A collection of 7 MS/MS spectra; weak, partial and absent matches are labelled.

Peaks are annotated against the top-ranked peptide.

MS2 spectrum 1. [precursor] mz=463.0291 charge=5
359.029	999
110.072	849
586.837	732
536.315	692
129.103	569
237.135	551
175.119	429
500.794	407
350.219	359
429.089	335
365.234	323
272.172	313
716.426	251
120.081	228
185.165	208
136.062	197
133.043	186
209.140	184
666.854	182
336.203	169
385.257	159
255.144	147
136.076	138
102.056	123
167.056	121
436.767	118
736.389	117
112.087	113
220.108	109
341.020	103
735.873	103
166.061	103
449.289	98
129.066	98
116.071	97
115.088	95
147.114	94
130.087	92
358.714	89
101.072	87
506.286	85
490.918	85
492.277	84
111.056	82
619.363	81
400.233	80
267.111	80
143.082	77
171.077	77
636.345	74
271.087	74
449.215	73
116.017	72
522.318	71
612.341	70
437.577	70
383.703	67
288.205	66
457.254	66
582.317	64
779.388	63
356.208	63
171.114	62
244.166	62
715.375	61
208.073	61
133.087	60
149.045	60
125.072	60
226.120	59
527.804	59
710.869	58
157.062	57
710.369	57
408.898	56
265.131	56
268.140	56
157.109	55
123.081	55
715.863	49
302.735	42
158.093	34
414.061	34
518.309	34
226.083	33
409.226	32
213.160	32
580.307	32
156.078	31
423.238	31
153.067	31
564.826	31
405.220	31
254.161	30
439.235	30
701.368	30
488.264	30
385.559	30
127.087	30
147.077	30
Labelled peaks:
175.12: y_1+ +R
272.17: y_2+ +P
385.26: y_3+ +L
522.32: y_4+ +H
619.36: y_5+ +P
716.43: y_6+ +P
358.71: y_6++
436.77: y_7++ +R
500.79: y_8++ +Q
536.32: y_9++ +A
586.84: y_10++ +T
666.85: y_11++ +C(+57.02)
710.37: y_12++ +S
213.16: b_2+ +IV
350.22: b_3+ +H
449.29: b_4+ +V
157.11: y_1-H2O+
158.09: y_1-NH3+
254.16: y_2-H2O+
255.14: y_2-NH3+
492.28: y_8-NH3++
527.80: y_9-NH3++
701.37: y_12-H2O++
518.31: b_5-H3PO4+
185.17: a_2+
209.14: internal VH-CO
237.14: internal VH
336.20: internal VHV
457.25: internal TAQR
101.07: Imm-Q
110.07: Imm-H
112.09: Imm-R-NH3
133.04: Imm-C(cam)
710.87: y_12++ iso1
Possible identities:
#1 IVHVS(+79.97)TSSSC(+57.02)TAQRPPHLPR selected as M+1 (prob. 90%)
Modified residues: phosphorylation on S5 and carbamidomethylation on C10
Molecular formula: C94H157N32O32PS
Organism: Neurospora crassa

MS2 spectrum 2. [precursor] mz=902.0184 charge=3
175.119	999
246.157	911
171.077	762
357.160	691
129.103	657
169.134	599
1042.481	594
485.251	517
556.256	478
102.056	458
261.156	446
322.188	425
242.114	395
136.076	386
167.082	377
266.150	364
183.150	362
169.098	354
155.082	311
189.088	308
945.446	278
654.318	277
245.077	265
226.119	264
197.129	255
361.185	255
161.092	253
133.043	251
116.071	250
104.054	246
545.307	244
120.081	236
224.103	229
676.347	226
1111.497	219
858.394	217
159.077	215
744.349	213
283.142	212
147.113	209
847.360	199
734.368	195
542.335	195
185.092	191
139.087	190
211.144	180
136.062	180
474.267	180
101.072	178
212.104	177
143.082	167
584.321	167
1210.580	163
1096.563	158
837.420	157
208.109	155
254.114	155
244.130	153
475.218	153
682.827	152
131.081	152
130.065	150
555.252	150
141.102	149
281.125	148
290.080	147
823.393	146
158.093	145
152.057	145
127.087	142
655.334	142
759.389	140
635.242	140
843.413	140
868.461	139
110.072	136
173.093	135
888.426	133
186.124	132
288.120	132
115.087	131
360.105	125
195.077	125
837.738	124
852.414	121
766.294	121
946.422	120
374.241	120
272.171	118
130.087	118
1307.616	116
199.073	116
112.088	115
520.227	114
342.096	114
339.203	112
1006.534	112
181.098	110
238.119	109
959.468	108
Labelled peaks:
175.12: y_1+ +R
322.19: y_2+ +F
485.25: y_3+ +Y
584.32: y_4+ +V
744.35: y_5+ +C(+57.02)
858.39: y_6+ +N
1042.48: y_8+ +PS
357.16: b_3+ +C(+57.02)PV
520.23: b_4+ +Y
766.29: b_6+ +DM
158.09: y_1-NH3+
1111.50: y_9-H3PO4+
556.26: y_9-H3PO4++
1210.58: y_10-H3PO4+
1307.62: y_11-H3PO4+
654.32: y_11-H3PO4++
682.83: y_12-H3PO4++
133.04: a_1+
212.10: internal GGP
475.22: internal PVYD
102.06: Imm-E
104.05: Imm-M
112.09: Imm-R-NH3
120.08: Imm-F
136.08: Imm-Y
Possible identities:
#1 C(+57.02)PVYDMC(+57.02)EEGGPVS(+79.97)PSNC(+57.02)VYFR selected as M+1 (prob. 99%)
Modified residues: carbamidomethylation on C1, carbamidomethylation on C7, phosphorylation on S14 and carbamidomethylation on C18
Molecular formula: C111H164N29O40PS4
Organism: Neurospora crassa

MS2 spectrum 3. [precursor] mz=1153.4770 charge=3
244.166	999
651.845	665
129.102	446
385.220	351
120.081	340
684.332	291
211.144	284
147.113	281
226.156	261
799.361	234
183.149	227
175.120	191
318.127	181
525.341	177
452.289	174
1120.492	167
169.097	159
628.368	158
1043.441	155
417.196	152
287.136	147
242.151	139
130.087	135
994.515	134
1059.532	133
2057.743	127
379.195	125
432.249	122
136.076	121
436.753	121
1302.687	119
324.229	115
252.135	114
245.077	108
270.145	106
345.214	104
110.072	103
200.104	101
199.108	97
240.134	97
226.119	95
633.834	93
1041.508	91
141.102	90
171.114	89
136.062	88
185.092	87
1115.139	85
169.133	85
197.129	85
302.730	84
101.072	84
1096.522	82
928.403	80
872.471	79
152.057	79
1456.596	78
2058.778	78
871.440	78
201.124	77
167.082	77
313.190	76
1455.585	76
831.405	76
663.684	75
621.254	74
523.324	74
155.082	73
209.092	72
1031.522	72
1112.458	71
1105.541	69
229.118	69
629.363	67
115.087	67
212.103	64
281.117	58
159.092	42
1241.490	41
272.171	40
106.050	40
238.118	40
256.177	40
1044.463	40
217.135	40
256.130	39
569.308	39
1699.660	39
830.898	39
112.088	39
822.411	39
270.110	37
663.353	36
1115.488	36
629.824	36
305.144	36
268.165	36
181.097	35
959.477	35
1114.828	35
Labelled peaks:
147.11: y_1+ +K
244.17: y_2+ +P
345.21: y_3+ +T
432.25: y_4+ +S
436.75: y_8++
1302.69: y_12+
651.85: y_12++
830.90: y_15++ +END
256.18: b_2+ +RV
385.22: b_3+ +E
569.31: b_5+ +PS
684.33: b_6+ +D
799.36: b_7+ +D
928.40: b_8+ +E
129.10: y_1-H2O+
130.09: y_1-NH3+
226.16: y_2-H2O+
120.08: b_2-NH3++
1112.46: b_10-H3PO4+
1241.49: b_11-H3PO4+
621.25: b_11-H3PO4++
1455.59: b_13-H3PO4+
1699.66: b_15-H3PO4+
1120.49: prec-H3PO4+++
112.09: Imm-R-NH3
831.41: y_15++ iso1
1456.60: b_13-H3PO4+ iso1
Possible identities:
#1 RVEPSDDEDS(+79.97)EVDEDENDPFADRNAVSTPK selected as M+1 (prob. 95%)
Modified residues: phosphorylation on S10
Molecular formula: C137H210N39O64P
Organism: Neurospora crassa

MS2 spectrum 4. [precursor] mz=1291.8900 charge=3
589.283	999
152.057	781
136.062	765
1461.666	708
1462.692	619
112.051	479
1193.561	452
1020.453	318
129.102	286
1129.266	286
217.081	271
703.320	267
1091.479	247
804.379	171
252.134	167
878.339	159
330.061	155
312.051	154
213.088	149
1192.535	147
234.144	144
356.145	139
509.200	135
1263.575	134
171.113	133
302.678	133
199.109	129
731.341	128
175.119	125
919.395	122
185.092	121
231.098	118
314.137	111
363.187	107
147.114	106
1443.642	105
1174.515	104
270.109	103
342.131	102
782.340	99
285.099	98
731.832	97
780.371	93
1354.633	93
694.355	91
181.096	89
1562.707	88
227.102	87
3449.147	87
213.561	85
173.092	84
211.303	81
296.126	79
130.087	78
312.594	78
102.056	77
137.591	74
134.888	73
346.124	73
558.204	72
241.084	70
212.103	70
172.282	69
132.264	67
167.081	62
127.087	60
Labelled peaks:
147.11: y_1+ +K
234.14: y_2+ +S
363.19: y_3+ +E
589.28: y_5+ +PE
703.32: y_6+ +N
804.38: y_7+ +T
919.40: y_8+ +D
1020.45: y_9+ +T
1091.48: y_10+ +A
1192.54: y_11+ +T
1263.58: y_12+ +A
1461.67: y_14+ +PT
731.34: y_14++
1562.71: y_15+ +T
217.08: b_2+ +TD
878.34: b_8+
129.10: y_1-H2O+
130.09: y_1-NH3+
173.09: y_3-H2O++
1174.52: y_11-H2O+
1443.64: y_14-H2O+
780.37: b_8-H3PO4+
270.11: internal DGP
346.12: internal SEE
356.15: internal PEE
102.06: Imm-E
Possible identities:
#1 TDGPSS(+79.97)PRPGTATGAEASEETETTPTATATDTNPEESK selected as M+2 (prob. 60%)
#2 TDGPS(+79.97)SPRPGTATGAEASEETETTPTATATDTNPEESK selected as M+2 (prob. 25%)
Localization is not certain.
Organism: Neurospora crassa

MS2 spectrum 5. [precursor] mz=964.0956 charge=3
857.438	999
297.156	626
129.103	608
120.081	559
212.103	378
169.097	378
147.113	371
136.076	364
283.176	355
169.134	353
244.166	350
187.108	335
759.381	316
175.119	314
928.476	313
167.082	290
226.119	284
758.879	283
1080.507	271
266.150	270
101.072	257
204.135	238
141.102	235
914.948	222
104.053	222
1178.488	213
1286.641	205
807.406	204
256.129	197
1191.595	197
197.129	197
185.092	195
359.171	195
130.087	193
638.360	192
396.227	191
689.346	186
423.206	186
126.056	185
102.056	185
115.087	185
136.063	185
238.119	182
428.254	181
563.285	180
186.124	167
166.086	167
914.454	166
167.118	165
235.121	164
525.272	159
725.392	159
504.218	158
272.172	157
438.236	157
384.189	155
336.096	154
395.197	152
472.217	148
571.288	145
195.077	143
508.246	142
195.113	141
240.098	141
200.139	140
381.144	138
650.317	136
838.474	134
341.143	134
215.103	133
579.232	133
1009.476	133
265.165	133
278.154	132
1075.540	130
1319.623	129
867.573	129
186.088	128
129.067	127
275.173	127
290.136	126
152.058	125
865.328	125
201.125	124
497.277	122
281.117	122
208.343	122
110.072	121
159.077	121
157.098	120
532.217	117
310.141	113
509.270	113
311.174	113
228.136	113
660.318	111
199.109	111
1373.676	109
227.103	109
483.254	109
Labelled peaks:
147.11: y_1+ +K
204.14: y_2+ +G
275.17: y_3+ +A
438.24: y_4+ +Y
1191.60: y_12+
758.88: y_15++ +PPM
807.41: y_16++ +P
129.10: y_1-H2O+
130.09: y_1-NH3+
186.12: y_2-H2O+
187.11: y_2-NH3+
865.33: b_8-H3PO4+
1178.49: b_11-H3PO4+
101.07: Imm-Q
102.06: Imm-E
104.05: Imm-M
136.08: Imm-Y
759.38: y_15++ iso1
Possible identities:
#1 S(+79.97)RSES(+79.97)QGAIEAPPPMPVNGSLADYAGK selected as M+1 (prob. 40%)
#2 S(+79.97)RS(+79.97)ESQGAIEAPPPMPVNGSLADYAGK selected as M+1 (prob. 30%)
#3 SRS(+79.97)ES(+79.97)QGAIEAPPPMPVNGSLADYAGK selected as M+1 (prob. 10%)
Localization is not certain.

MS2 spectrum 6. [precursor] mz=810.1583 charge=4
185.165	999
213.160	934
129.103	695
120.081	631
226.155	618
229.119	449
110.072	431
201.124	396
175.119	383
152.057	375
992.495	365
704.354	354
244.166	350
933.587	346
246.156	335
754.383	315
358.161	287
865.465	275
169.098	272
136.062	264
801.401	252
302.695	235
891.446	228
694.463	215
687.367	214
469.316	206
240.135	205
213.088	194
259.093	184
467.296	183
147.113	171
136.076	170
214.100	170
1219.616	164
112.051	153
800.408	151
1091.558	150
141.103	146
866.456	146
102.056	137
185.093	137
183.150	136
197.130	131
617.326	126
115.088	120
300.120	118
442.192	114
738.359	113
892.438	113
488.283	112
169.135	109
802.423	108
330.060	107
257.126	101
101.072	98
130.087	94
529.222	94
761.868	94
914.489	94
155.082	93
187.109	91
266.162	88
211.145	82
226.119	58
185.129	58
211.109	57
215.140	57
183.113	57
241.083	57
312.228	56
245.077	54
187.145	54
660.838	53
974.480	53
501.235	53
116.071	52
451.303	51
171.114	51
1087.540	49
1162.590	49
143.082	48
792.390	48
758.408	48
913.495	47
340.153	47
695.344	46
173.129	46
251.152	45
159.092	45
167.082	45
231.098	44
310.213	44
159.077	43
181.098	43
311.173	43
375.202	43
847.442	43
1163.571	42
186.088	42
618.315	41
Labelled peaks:
147.11: y_1+ +K
244.17: y_2+ +P
469.32: y_4+ +PK
694.46: y_6+ +PK
933.59: y_9+ +PAA
467.30: y_9++
802.42: y_15++
1219.62: y_22++
213.16: b_2+ +VL
312.23: b_3+ +V
866.46: b_15++
129.10: y_1-H2O+
130.09: y_1-NH3+
226.16: y_2-H2O+
451.30: y_4-H2O+
695.34: b_12-H2O++
185.17: a_2+
240.14: internal PAA
340.15: internal VEE-H2O
358.16: internal VEE
102.06: Imm-E
110.07: Imm-H
Possible identities:
#1 VLVEEVEDEDLHKPVSSSET(+79.97)PAAPKPKPK selected as M+2 (prob. 30%)
#2 VLVEEVEDEDLHKPVSSS(+79.97)ETPAAPKPKPK selected as M+2 (prob. 20%)
#3 VLVEEVEDEDLHKPVSS(+79.97)SETPAAPKPKPK selected as M+2 (prob. 20%)
#4 VLVEEVEDEDLHKPVS(+79.97)SSETPAAPKPKPK selected as M+2 (prob. 15%)
Localization is not certain.
Organism: Neurospora crassa

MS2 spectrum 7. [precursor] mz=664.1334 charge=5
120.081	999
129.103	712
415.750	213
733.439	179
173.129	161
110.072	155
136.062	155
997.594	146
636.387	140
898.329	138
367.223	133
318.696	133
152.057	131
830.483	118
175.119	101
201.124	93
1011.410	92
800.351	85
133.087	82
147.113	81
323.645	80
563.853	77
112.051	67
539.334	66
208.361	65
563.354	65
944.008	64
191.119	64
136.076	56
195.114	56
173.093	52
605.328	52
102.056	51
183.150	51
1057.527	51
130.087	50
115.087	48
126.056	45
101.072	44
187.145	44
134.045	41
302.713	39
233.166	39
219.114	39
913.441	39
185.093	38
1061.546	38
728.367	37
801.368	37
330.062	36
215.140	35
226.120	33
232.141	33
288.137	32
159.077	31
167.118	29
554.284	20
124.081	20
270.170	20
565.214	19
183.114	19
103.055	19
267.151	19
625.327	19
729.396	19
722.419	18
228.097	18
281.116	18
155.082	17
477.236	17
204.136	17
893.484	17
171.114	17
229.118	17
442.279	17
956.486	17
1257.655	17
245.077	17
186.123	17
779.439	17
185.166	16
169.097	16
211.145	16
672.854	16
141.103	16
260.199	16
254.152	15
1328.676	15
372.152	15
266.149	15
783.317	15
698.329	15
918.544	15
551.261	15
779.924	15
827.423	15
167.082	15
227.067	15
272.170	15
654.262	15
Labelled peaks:
175.12: y_1+ +R
442.28: y_4+ +PVA
539.33: y_5+ +P
270.17: y_5++
636.39: y_6+ +P
318.70: y_6++
733.44: y_7+ +P
367.22: y_7++
830.48: y_8+ +P
415.75: y_8++
779.44: y_15++
893.48: y_17++ +LD
944.01: y_18++ +T
654.26: b_6+
783.32: b_7+ +E
898.33: b_8+ +D
1011.41: b_9+ +L
565.21: b_5-H2O+
800.35: b_8-H3PO4+
913.44: b_9-H3PO4+
155.08: internal AT-H2O
159.08: internal SA
167.08: internal PS-H2O
167.12: internal PP-CO
171.11: internal VA
173.09: internal AT
173.13: internal SI-CO
183.11: internal SI-H2O
185.09: internal PS
187.15: internal IT-CO
191.12: internal FA-CO
195.11: internal PP
201.12: internal SI
215.14: internal IT
219.11: internal FA
227.07: internal ED-H2O
229.12: internal DL
245.08: internal ED
102.06: Imm-E
120.08: Imm-F
Possible identities:
#1 RS(+79.97)SATAEDLFASITLDDRPSGSKPPPPPVAR selected as M+1 (prob. 40%)
#2 RSS(+79.97)ATAEDLFASITLDDRPSGSKPPPPPVAR selected as M+1 (prob. 40%)
#3 RSSAT(+79.97)AEDLFASITLDDRPSGSKPPPPPVAR selected as M+1 (prob. 5%)
Localization is not certain.
Organism: Neurospora crassa

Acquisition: The material is from Neurospora crassa. Enzyme used for proteolysis: trypsin. Instrument of acquisition: Q Exactive.